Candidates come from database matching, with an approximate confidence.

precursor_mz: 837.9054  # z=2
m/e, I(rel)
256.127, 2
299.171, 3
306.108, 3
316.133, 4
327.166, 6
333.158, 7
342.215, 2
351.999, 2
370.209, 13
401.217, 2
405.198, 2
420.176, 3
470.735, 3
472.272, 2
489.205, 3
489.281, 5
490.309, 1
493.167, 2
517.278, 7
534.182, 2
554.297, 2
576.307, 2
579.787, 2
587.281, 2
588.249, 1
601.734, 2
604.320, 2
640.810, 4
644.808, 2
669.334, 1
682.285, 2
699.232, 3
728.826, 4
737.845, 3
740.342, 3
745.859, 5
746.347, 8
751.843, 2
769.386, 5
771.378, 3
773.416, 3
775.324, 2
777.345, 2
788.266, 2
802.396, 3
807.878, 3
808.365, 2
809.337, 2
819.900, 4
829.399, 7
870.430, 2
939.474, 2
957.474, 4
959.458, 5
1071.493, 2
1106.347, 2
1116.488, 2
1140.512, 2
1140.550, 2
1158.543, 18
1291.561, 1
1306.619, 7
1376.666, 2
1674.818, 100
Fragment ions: 769.386 = y6 | 870.430 = y7 +T | 957.474 = y8 +S | 1071.493 = y9 +N | 1158.543 = y10 +S | 1376.666 = y12 +AF | 745.859 = y13(2+) +N | 802.396 = y14(2+) +I | 299.171 = b3 +AIN | 370.209 = b4 +A | 517.278 = b5 +F | 604.320 = b6 +S | 1140.512 = y10-18 | 587.281 = b6-17 | 342.215 = a4 | 489.281 = a5 | 829.399 = prec-17(2+) | 1674.818 = prec | 333.158 = internal-NAF
Call: AINAFSNSTTN[+0.9840]SYKR - moderate, 80% or AINAFSNSTTNSYKR[+0.9840] - very weak, 5%
Localization is not certain.
Protein: Glutamine synthetase (glnA, A0A0H3C9D7); Residues: 308-322; Neutral mass: 1673.796 Da

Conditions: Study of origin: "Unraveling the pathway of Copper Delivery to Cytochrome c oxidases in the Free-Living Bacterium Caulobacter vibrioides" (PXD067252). Taxon: Caulobacter vibrioides NA1000. Protein digestion was performed with trypsin. The mass spectrometer was timsTOF Pro.